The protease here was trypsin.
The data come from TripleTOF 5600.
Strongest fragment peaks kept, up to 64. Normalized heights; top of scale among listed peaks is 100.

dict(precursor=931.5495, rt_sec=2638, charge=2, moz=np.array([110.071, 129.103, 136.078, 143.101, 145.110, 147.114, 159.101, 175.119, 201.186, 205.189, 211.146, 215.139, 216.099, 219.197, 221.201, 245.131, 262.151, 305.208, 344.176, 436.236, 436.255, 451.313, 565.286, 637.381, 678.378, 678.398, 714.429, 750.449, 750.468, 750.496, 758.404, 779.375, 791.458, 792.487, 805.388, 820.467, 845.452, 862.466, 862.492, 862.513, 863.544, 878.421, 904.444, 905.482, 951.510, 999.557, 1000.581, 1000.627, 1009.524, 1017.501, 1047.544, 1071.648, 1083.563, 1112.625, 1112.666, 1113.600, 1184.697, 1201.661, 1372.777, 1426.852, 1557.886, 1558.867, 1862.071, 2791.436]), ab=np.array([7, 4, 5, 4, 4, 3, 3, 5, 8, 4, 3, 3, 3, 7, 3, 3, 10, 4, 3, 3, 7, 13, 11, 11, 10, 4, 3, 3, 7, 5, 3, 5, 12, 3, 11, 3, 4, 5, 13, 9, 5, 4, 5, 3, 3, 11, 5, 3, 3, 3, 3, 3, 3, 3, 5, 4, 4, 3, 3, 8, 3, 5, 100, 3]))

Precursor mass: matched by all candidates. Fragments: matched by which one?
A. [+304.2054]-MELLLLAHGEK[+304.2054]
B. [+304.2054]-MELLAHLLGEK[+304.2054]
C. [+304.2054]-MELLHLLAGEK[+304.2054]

Answer B: [+304.2054]-MELLAHLLGEK[+304.2054]. Matched ions (b and y): 8 for A, 14 for B and 8 for C.

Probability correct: 0.99
Identified fragments: imm(H) at 110.071, b1 at 436.255, y1 at 451.313, b2 at 565.286, y3 at 637.381, b3 at 678.378, y4 at 750.468, b4 at 791.458, b5 at 862.492, y5 at 863.544, b6 at 999.557, y6 at 1000.627, y7 at 1071.648, b7 at 1112.625, y10 at 1426.852